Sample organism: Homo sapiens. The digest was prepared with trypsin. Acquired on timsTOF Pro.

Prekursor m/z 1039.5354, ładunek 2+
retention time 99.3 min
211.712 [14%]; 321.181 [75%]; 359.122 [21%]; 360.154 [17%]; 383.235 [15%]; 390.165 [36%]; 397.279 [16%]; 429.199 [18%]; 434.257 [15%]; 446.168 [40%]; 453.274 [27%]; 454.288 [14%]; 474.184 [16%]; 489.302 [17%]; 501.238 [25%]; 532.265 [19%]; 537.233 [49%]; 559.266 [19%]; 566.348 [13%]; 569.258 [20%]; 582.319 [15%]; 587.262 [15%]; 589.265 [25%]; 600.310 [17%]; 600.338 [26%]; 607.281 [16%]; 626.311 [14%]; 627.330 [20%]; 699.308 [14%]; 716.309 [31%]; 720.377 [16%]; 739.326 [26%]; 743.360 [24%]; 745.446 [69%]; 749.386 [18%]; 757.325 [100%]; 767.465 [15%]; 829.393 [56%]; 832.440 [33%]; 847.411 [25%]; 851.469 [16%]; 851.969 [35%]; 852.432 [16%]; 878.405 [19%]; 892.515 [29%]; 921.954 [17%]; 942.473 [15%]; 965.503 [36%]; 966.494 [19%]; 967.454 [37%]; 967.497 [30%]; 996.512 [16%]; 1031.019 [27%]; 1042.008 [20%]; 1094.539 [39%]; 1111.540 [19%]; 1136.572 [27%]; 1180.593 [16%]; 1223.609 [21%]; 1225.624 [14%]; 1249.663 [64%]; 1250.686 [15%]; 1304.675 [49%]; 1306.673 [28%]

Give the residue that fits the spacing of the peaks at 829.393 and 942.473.
That is a gap of 113.080, so it matches leucine or isoleucine (L/I) (residue mass 113.084).

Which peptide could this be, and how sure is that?
SDSSPIEIIDEFPTLISSK
P(correct): 99%
Lower-ranked matches: none

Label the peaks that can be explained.
321.181	y3
359.122	b4-H2O
434.257	y4
474.184	b5
569.258	b6-H2O
587.262	b6
716.309	b7
745.446	y7
829.393	b8
851.469	y15++
892.515	y8
942.473	b9
1031.019	precursor-NH3++
1136.572	y10
1249.663	y11